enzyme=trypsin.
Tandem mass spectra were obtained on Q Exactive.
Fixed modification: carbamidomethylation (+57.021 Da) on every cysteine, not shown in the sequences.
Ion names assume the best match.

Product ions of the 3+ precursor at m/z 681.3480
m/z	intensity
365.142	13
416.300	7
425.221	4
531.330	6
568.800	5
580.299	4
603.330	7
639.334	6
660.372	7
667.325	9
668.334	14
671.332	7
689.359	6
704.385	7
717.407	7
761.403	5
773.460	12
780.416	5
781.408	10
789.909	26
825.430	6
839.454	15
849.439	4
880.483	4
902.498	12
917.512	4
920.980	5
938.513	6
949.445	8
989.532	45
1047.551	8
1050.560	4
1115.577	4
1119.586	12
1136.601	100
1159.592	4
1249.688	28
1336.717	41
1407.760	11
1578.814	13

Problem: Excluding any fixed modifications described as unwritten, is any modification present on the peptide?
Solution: None.

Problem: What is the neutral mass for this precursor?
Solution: 2041.022 Da = 3 × (m/z − 1.00728).

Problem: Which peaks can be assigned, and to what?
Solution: y3 at 416.300 | y4 at 531.330 | y5 at 660.372 | y6 at 773.460 | y7 at 902.498 | y8 at 989.532 | y9 at 1136.601 | y9++ at 568.800 | y10 at 1249.688 | y11 at 1336.717 | y12 at 1407.760 | y12++ at 704.385 | y13++ at 761.403 | y14 at 1578.814 | y14++ at 789.909 | y15++ at 839.454 | y16++ at 920.980 | b3 at 365.142 | y9-NH3 at 1119.586 | y14-NH3++ at 781.408

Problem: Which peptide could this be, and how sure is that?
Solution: NSYVGNASIFSELEDKIR - 0.99

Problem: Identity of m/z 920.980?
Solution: The peak at m/z 920.980 comes from y16++, that is, the last 16 residues (YVGNASIFSELEDKIR), charge 2+.

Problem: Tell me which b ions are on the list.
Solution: b3.

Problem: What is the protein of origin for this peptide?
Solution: Glycerol-3-phosphate acyltransferase, chloroplastic (ATS1, Q43307), residues 201 to 218; number of other genes with the same peptide: 2.